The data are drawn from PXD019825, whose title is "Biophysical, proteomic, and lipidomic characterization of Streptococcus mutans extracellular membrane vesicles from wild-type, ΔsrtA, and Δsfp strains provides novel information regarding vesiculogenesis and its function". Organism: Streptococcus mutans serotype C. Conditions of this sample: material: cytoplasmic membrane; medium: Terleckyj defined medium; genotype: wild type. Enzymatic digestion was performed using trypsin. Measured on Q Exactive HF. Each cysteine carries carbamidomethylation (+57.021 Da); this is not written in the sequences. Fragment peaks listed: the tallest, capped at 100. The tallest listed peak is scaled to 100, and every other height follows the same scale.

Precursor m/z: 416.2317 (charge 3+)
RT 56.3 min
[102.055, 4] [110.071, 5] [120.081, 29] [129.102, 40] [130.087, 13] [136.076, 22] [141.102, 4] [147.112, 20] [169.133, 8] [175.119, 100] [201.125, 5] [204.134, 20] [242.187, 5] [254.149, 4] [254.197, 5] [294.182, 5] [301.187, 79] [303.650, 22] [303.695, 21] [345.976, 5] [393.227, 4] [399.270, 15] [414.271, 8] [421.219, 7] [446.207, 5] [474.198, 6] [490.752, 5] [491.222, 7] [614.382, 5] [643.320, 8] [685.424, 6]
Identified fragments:
- 301.187: y3
- 129.102: a2
- 136.076: imm. Y
- 204.134: y2
- 147.112: y1
- 130.087: y1-NH3
- 414.271: y4
- 491.222: b5
- 474.198: b5-NH3
- 685.424: y7
- 201.125: int. SL
- 614.382: y6
Potential peptides:
- VGGNYAASLLPGK (99%)
Error: +1.2 ppm; Protein: Branched-chain-amino-acid aminotransferase (IGS65_002285, A0AAX1K3V3); Protein positions: 185-197